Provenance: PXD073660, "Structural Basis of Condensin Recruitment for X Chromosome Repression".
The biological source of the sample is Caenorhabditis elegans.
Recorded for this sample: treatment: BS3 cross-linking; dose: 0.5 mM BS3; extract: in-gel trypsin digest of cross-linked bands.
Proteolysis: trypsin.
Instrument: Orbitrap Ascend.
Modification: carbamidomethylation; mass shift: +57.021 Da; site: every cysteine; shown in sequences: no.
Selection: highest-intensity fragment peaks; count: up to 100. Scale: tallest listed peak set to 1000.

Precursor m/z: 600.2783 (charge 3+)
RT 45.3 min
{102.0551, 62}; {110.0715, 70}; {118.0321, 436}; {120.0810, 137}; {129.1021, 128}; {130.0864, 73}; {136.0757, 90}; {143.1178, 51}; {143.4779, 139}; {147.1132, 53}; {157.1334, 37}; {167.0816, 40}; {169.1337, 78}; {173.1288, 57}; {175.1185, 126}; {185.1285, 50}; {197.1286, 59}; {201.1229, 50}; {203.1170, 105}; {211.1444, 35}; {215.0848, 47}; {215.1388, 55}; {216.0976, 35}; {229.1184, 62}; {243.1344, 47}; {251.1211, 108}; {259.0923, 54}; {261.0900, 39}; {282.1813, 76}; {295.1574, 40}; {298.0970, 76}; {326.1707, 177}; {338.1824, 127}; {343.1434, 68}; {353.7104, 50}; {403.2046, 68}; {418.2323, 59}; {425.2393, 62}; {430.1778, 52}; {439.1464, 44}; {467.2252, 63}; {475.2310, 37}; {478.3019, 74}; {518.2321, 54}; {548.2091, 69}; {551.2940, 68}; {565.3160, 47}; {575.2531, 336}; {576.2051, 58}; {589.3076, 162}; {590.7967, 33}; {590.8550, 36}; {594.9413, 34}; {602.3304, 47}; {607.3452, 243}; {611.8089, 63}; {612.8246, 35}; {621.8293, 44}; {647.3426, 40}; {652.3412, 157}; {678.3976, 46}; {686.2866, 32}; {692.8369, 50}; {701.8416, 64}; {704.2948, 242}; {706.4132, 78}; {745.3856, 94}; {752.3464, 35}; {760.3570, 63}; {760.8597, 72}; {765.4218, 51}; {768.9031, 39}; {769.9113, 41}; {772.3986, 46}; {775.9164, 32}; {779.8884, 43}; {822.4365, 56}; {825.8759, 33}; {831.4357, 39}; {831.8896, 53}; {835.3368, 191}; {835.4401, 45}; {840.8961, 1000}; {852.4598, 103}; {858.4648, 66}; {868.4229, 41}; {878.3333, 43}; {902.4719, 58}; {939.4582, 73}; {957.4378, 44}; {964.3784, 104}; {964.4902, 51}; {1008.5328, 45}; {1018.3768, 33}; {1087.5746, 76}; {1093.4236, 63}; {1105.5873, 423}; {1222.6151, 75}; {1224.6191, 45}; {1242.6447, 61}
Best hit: [Delta:H(2)C(2)]-LAAPVEVEEMEGDNNR 80%
Precursor neutral mass: 1797.813 Da
Peak identities: 102.0551 is immonium E, 175.1185 is y1, 211.1444 is b2, 282.1813 is b3, 326.1707 is int PVE, 403.2046 is y3, 425.2393 is int PVEV, 478.3019 is b5, 518.2321 is y4, 575.2531 is y5, 607.3452 is b6, 686.2866 is y6-H2O, 704.2948 is y6, 706.4132 is b7, 835.3368 is y7, 964.3784 is y8, 964.4902 is b9, 1093.4236 is y9